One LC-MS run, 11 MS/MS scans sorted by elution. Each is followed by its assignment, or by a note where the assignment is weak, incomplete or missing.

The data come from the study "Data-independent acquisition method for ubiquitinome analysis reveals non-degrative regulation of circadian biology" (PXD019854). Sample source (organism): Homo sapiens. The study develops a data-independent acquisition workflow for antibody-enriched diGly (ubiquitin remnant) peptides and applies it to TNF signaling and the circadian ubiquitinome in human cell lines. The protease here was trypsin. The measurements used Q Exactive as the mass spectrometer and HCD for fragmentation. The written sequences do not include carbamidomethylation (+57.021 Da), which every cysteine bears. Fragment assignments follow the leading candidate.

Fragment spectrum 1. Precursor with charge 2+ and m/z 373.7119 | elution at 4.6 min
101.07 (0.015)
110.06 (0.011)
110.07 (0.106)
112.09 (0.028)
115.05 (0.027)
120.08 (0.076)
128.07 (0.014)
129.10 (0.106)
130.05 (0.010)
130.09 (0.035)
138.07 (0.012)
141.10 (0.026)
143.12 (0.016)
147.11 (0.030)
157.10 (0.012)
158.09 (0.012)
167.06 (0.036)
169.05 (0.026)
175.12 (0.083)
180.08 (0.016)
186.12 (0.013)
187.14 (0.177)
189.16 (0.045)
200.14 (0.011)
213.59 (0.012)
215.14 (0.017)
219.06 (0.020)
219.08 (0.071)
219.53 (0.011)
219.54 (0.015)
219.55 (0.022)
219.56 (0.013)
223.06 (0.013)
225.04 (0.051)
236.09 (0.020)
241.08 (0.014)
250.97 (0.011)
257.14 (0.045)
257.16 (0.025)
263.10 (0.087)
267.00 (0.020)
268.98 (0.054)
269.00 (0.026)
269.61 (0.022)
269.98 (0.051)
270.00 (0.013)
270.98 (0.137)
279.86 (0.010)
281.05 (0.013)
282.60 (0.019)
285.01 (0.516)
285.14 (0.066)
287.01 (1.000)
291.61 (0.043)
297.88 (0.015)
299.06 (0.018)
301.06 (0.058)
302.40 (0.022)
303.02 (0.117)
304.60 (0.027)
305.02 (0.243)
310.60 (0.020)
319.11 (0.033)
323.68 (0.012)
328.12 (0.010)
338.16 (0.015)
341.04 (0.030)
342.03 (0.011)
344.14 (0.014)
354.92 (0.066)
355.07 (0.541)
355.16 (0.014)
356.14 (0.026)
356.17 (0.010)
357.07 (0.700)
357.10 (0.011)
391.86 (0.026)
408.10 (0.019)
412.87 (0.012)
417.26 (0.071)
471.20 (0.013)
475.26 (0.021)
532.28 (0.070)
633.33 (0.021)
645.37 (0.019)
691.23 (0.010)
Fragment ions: -
Ranking: no peptide assigned

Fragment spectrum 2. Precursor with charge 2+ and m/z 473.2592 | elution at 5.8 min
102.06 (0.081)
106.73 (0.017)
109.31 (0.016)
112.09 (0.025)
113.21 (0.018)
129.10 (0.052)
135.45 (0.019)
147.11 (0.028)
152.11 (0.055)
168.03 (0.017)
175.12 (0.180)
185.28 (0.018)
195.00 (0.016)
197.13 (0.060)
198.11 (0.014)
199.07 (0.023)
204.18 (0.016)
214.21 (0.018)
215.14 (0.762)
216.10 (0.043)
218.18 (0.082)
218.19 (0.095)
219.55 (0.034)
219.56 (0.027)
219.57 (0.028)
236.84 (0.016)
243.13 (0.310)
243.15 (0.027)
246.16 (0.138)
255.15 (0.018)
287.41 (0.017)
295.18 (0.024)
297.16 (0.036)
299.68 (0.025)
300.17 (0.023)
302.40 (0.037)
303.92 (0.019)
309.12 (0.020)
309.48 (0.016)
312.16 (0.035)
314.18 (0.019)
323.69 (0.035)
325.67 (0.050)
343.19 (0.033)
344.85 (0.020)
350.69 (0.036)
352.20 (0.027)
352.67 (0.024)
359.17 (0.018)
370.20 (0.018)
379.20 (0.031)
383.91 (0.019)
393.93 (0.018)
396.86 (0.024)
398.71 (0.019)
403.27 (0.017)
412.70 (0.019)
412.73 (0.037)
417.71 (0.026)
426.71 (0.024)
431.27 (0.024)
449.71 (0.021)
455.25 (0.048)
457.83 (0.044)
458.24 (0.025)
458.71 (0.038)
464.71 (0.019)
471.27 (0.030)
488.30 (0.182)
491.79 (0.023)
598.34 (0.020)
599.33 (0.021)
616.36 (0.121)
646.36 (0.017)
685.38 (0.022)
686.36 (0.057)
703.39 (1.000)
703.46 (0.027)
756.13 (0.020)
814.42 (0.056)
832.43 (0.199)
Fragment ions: 102.06 Imm-E | 112.09 Imm-R-NH3 | 175.12 y(1) | 215.14 a(2) | 216.10 int. SQ | 243.13 b(2) | 246.16 y(2) | 300.17 y(4)-NH3++ | 312.16 b(3)-H2O | 314.18 int. K(+114.04)A | 343.19 y(5)-H2O++ | 352.20 y(5)++ | 458.24 int. SQK(+114.04) | 471.27 y(3)-NH3 | 488.30 y(3) | 598.34 y(4)-H2O | 599.33 y(4)-NH3 | 616.36 y(4) | 685.38 y(5)-H2O | 686.36 y(5)-NH3 | 703.39 y(5) | 814.42 y(6)-H2O | 832.43 y(6)
Ranking:
- LESQK(+114.04)AR - 98%
Bonds covered: 6 of 6
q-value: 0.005
Taxon: Homo sapiens
Stretches of unproven order: none

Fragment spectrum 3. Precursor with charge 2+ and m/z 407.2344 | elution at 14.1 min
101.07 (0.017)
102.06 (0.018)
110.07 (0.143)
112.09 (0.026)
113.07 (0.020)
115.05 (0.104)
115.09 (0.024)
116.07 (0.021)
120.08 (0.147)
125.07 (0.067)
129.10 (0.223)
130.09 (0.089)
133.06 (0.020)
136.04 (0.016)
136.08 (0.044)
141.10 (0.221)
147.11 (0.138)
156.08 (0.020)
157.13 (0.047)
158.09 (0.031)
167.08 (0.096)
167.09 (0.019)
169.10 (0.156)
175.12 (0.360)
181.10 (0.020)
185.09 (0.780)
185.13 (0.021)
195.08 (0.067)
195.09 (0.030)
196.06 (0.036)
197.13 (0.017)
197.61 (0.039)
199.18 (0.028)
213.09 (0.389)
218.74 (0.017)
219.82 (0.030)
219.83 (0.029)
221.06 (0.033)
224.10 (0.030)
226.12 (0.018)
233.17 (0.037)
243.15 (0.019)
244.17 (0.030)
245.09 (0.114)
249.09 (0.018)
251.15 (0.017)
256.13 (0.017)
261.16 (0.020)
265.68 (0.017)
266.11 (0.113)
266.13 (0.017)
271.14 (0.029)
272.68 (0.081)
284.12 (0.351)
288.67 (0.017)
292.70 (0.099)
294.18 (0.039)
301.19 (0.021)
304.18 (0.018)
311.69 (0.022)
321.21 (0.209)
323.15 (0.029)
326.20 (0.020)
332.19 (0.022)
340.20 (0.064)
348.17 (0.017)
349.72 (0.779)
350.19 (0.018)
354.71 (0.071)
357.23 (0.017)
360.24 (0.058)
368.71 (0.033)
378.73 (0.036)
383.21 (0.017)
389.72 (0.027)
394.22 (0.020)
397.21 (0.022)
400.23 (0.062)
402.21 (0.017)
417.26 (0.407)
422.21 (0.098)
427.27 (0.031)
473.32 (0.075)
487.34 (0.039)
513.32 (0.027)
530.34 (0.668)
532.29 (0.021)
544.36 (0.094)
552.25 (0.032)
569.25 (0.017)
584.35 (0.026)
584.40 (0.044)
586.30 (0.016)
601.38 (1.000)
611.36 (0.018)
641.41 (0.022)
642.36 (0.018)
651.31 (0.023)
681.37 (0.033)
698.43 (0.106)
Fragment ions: 112.09 Imm-R-NH3 | 141.10 int. PA-CO | 157.13 int. AL-CO | 158.09 y(1)-NH3 | 169.10 int. PA | 175.12 y(1) | 185.09 a(2) | 185.13 int. AL | 195.08 b(2)-H2O | 213.09 b(2) | 243.15 int. KN | 256.13 a(3) | 265.68 y(4)++ | 266.11 b(3)-H2O | 284.12 b(3) | 301.19 y(5)++ | 349.72 y(6)++ | 397.21 b(4) | 400.23 y(3)-NH3 | 417.26 y(3) | 427.27 int. ALKN | 513.32 y(4)-NH3 | 530.34 y(4) | 584.35 y(5)-NH3 | 601.38 y(5) | 698.43 y(6)
Ranking:
- DPALKNR - 80%
- none of these - 20%

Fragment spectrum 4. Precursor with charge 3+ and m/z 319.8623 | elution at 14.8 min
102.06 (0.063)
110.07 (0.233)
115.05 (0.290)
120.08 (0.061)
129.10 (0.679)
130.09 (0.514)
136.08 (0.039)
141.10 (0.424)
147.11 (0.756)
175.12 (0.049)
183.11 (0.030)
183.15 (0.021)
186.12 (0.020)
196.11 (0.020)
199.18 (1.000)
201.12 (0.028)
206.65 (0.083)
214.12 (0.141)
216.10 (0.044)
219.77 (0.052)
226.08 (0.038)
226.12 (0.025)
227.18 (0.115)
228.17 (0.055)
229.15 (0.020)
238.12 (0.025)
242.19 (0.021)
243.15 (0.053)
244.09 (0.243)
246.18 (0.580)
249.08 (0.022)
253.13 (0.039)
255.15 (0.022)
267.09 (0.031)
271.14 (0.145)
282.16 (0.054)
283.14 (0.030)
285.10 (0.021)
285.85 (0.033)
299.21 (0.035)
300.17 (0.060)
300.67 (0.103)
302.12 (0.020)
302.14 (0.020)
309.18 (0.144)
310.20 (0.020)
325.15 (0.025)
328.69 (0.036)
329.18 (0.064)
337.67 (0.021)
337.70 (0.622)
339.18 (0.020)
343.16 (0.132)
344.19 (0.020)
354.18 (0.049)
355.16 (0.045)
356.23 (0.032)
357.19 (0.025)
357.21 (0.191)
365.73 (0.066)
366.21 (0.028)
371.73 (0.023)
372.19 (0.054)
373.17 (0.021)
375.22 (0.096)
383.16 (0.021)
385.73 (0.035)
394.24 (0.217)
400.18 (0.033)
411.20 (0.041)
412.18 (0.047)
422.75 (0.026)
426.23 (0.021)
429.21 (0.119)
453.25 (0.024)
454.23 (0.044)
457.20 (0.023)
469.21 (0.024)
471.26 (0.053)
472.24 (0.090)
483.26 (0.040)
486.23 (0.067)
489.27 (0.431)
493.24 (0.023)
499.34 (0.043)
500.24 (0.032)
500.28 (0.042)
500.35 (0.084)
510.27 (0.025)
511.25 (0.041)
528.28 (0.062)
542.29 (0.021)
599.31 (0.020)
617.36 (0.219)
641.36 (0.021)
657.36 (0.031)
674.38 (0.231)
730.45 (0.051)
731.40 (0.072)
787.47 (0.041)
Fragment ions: -
Ranking: unassigned

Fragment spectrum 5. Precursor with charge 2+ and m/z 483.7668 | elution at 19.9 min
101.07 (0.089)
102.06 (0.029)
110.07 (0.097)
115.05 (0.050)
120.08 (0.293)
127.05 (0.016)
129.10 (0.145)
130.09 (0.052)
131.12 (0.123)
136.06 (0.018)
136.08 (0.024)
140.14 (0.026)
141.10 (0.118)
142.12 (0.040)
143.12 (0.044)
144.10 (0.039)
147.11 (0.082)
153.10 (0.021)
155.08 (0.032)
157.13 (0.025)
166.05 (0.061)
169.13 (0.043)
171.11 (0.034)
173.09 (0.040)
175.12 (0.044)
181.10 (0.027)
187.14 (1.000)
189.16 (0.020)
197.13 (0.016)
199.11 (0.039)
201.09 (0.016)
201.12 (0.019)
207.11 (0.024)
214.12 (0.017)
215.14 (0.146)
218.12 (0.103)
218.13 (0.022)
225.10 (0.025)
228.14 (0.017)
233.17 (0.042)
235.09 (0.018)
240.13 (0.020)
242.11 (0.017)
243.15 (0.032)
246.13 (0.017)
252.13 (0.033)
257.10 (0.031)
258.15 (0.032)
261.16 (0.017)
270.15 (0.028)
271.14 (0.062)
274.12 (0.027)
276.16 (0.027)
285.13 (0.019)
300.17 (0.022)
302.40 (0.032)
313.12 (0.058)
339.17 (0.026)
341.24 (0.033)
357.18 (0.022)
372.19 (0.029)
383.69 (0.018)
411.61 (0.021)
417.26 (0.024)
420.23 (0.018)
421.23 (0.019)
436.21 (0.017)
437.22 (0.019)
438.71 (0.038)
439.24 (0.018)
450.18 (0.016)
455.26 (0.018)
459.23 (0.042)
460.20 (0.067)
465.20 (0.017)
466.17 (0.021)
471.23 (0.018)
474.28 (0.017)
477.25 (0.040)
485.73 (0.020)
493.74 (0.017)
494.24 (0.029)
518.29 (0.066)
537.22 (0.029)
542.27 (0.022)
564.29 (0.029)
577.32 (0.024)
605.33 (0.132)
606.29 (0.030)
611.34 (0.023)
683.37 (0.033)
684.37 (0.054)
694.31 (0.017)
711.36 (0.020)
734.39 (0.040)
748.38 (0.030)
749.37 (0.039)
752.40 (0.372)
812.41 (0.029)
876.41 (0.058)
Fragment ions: 102.06 Imm-E | 120.08 Imm-F | 129.10 y(1)-H2O | 130.09 y(1)-NH3 | 147.11 y(1) | 187.14 a(2) | 197.13 b(2)-H2O | 215.14 b(2) | 258.15 y(2)-H2O | 276.16 y(2) | 372.19 int. K(+114.04)E | 459.23 int. FSK(+114.04)-H2O | 477.25 int. FSK(+114.04) | 518.29 y(3) | 605.33 y(4) | 606.29 int. FSK(+114.04)E | 734.39 y(5)-H2O | 752.40 y(5)
Ranking:
- TIFSK(+114.04)EK - 90%
Bonds covered: 5 of 6
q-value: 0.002
Taxon: Homo sapiens
Stretches of unproven order: T1-I2

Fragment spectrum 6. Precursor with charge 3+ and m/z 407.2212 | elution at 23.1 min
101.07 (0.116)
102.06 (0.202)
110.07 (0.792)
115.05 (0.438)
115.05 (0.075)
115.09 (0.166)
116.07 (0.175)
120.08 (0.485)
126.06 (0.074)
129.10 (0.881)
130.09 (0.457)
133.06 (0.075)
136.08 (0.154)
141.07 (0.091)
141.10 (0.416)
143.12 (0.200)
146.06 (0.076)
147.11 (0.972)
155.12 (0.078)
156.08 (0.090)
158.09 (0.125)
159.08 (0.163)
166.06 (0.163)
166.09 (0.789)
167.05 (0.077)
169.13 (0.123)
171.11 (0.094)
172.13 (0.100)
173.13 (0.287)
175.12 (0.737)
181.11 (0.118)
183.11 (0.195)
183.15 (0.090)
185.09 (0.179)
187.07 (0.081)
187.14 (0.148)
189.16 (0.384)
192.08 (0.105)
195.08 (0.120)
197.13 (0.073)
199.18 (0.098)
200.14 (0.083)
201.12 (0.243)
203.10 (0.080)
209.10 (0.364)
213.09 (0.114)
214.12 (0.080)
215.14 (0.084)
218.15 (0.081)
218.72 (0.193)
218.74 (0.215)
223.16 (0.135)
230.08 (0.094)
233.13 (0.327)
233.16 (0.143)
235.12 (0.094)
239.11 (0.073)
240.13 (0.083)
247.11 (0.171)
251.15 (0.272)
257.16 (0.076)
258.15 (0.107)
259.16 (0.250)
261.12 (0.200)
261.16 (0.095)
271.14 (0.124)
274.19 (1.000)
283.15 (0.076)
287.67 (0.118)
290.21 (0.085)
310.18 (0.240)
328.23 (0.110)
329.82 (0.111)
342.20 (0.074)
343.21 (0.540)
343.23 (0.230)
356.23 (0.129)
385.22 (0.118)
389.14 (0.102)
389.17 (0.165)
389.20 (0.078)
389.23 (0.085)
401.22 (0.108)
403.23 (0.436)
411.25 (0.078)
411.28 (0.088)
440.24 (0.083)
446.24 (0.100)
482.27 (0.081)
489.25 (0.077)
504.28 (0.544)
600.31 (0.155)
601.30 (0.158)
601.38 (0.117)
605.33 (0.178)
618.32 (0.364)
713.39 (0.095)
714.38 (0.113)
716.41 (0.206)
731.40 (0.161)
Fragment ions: 102.06 Imm-E | 158.09 y(1)-NH3 | 175.12 y(1) | 183.11 b(2)-CH4SO | 247.11 b(2) | 257.16 y(2)-NH3 | 274.19 y(2) | 385.22 y(3)-H2O | 401.22 p-H2O+++ | 403.23 y(3) | 489.25 b(3) | 504.28 y(4) | 600.31 y(5)-H2O | 601.30 y(5)-NH3 | 618.32 y(5) | 713.39 y(6)-H2O | 714.38 y(6)-NH3 | 731.40 y(6)
Ranking:
- VM(+15.99)K(+114.04)INTEVR - 80%
- VM(+15.99)K(+114.04)LNTEVR - 20%
These differ only by I and L, which have the same mass.

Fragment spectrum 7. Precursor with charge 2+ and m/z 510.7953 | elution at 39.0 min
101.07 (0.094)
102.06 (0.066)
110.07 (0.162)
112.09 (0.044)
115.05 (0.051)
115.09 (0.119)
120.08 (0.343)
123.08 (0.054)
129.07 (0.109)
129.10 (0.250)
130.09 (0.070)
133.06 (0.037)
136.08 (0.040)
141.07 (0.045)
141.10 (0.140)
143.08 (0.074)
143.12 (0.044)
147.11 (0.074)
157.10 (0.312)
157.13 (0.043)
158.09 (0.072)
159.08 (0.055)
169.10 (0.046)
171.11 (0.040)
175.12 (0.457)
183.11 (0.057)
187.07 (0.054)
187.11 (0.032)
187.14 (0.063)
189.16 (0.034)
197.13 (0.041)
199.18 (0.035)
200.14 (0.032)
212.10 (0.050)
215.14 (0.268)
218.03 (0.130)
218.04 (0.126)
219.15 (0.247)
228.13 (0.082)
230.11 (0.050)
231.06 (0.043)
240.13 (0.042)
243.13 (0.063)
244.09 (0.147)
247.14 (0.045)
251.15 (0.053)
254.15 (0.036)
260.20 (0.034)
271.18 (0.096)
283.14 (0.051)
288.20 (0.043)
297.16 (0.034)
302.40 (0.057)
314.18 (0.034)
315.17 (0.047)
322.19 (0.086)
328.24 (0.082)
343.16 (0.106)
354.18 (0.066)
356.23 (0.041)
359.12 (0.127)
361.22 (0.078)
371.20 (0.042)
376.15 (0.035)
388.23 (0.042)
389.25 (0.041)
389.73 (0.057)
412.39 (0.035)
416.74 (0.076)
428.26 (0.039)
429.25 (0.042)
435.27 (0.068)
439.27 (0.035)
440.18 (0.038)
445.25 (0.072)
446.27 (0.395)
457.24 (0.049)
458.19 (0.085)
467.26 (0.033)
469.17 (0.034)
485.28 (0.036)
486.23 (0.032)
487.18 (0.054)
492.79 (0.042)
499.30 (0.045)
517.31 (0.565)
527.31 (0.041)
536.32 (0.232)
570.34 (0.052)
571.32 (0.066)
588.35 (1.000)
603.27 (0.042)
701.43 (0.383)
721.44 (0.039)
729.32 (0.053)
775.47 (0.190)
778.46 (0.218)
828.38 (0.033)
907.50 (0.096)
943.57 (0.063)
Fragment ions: 102.06 Imm-E | 112.09 Imm-R-NH3 | 120.08 Imm-F | 158.09 y(1)-NH3 | 175.12 y(1) | 215.14 a(2) | 243.13 b(2) | 322.19 y(2) | 389.73 y(5)++ | 435.27 y(3) | 445.25 y(6)-H2O++ | 467.26 b(3)-H2O | 485.28 b(3) | 536.32 y(4) | 778.46 y(5) | 907.50 y(6)
Ranking:
- LEK(+114.04)TLFR - 95%
Bonds covered: 6 of 6
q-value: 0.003
Taxon: Homo sapiens
Stretches of unproven order: none

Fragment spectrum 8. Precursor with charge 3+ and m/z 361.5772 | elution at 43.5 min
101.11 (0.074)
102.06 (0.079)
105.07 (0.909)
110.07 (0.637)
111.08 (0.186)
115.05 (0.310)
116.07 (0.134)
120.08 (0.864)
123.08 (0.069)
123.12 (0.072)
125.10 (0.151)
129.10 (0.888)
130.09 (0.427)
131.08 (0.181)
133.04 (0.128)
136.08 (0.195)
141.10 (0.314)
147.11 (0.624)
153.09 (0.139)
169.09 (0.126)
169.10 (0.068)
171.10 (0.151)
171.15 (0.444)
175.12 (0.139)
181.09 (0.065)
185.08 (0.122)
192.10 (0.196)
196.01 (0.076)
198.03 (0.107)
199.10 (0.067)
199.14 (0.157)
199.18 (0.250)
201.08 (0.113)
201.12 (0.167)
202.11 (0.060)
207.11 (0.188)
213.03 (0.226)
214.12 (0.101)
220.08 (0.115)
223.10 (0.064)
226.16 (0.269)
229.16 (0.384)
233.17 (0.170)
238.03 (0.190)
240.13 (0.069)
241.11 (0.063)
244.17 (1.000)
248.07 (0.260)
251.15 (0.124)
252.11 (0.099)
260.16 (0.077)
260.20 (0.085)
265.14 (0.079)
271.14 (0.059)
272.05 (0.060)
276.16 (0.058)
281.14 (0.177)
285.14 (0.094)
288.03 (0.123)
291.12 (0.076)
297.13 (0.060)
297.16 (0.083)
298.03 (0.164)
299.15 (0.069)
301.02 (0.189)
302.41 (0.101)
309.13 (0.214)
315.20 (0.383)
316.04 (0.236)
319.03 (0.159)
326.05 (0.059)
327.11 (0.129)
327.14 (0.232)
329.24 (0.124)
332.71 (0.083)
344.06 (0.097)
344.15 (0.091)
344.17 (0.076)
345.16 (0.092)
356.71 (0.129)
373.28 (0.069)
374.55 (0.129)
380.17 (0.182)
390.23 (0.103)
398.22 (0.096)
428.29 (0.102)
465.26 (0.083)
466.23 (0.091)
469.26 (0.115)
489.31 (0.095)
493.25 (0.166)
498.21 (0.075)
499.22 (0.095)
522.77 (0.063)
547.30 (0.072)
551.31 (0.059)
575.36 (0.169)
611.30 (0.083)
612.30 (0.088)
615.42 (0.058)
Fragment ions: -
Ranking: no confident match

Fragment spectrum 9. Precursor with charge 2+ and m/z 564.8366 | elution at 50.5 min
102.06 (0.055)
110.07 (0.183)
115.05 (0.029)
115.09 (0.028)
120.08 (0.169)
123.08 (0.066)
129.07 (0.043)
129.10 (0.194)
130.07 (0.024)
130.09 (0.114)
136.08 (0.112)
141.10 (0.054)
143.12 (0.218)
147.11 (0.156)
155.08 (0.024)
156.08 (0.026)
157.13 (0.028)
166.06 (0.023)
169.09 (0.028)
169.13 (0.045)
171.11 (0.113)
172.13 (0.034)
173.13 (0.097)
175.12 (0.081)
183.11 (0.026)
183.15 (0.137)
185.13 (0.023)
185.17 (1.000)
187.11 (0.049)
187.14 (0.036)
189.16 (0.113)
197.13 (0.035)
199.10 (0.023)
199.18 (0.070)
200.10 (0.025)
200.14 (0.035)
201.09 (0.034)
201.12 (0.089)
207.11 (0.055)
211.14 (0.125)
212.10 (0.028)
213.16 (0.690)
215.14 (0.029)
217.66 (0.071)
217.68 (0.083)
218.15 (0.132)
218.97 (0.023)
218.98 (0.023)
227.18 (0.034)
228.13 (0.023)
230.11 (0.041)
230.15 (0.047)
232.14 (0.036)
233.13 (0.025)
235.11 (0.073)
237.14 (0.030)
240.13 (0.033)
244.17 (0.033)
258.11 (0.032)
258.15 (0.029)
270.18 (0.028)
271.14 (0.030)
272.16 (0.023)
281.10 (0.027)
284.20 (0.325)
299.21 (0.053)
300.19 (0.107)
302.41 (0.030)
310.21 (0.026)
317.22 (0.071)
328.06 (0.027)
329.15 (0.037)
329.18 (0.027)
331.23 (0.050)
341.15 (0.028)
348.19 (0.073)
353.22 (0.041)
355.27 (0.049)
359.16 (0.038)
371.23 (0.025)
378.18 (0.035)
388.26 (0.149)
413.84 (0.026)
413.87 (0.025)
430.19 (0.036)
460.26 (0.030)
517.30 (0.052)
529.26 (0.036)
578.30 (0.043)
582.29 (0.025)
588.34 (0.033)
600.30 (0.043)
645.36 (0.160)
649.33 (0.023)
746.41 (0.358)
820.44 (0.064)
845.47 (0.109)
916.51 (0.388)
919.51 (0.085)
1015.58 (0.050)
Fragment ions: -
Ranking: none found

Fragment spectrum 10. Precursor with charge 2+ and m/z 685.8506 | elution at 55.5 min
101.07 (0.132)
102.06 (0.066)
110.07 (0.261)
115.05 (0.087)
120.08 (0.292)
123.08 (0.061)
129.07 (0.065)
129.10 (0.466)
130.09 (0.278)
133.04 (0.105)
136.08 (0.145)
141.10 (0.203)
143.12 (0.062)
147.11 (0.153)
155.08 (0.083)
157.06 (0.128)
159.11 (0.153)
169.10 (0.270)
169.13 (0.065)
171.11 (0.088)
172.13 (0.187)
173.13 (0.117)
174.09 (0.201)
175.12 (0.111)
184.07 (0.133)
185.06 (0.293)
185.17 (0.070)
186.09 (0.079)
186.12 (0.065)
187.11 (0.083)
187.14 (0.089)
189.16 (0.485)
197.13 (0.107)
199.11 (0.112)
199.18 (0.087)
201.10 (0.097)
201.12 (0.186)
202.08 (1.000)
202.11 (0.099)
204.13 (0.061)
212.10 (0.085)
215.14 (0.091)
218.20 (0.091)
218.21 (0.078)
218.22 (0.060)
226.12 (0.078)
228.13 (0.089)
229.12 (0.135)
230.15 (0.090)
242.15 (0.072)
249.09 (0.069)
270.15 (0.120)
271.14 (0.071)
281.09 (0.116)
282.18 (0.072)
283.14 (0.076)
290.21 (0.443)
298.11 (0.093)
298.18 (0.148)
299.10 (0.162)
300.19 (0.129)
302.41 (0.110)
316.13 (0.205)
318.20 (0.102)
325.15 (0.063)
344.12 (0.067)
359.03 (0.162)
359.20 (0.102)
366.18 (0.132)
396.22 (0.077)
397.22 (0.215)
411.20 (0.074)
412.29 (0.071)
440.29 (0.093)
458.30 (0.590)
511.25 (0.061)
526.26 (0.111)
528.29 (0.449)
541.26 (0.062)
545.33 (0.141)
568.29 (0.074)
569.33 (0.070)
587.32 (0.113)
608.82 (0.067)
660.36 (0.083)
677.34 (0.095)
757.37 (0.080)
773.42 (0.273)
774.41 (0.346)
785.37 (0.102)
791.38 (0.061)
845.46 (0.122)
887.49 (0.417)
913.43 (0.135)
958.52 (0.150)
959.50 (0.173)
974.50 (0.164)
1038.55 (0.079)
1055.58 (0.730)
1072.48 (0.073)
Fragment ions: -
Ranking: unknown

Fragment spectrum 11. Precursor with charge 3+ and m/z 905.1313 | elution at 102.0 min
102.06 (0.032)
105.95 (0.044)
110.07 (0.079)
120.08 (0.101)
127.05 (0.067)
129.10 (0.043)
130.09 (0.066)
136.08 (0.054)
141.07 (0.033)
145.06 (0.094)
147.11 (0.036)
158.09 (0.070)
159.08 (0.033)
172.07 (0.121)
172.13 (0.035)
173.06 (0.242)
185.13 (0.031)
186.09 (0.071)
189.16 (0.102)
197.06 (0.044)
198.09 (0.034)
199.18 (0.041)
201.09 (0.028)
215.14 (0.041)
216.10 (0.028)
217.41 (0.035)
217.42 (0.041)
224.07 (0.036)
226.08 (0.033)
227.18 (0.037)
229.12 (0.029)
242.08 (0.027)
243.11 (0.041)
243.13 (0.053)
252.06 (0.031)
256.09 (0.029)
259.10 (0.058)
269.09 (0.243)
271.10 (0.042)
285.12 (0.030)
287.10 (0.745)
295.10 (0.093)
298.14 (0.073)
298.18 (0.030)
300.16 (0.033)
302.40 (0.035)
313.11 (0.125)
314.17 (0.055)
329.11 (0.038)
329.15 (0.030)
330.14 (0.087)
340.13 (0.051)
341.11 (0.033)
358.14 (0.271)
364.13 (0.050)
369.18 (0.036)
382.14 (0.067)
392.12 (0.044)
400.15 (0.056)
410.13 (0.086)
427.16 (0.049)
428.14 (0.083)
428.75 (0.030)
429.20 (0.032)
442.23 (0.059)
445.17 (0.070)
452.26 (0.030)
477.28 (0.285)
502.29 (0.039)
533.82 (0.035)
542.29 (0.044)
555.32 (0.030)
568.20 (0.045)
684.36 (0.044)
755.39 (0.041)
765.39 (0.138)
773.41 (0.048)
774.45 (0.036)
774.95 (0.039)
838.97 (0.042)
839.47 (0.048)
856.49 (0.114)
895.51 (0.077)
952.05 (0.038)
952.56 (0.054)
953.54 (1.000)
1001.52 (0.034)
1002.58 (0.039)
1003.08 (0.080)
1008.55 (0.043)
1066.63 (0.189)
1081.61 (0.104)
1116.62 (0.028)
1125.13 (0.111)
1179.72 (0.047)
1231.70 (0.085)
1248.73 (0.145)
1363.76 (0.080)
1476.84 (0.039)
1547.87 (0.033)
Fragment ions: -
Ranking: not identified